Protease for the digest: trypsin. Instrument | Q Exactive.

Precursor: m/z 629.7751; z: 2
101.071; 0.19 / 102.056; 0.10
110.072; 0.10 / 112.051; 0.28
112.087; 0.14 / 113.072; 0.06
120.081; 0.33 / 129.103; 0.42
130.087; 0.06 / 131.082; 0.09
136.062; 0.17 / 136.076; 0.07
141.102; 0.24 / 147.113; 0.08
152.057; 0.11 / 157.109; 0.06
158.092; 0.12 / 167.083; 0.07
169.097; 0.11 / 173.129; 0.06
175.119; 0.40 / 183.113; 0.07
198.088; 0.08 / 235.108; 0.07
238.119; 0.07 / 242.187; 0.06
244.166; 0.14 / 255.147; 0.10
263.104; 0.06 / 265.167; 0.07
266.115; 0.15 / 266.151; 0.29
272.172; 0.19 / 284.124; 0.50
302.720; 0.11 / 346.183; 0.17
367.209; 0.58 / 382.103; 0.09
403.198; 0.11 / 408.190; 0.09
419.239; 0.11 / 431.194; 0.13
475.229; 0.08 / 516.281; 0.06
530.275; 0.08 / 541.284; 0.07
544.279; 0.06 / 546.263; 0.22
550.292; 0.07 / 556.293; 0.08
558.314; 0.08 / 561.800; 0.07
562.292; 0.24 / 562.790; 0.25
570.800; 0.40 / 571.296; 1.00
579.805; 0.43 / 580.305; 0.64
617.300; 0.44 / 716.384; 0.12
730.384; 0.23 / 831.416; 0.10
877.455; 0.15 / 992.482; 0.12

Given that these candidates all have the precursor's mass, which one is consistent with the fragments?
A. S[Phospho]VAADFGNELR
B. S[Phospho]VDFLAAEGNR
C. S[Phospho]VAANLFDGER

Which one? B, S[Phospho]VDFLAAEGNR.

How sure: 0.99
Peaks accounted for: imm E 102.06 | imm R-NH3 112.09 | imm F 120.08 | y1-H2O 157.11 | y1-NH3 158.09 | b2-H3PO4 169.10 | y1 175.12 | b3-H3PO4 284.12 | y3 346.18 | b3 382.10 | b4-H3PO4 431.19 | y4 475.23 | b5-H3PO4 544.28 | y5 546.26 | y6 617.30 | y7 730.38 | y8 877.46 | y9 992.48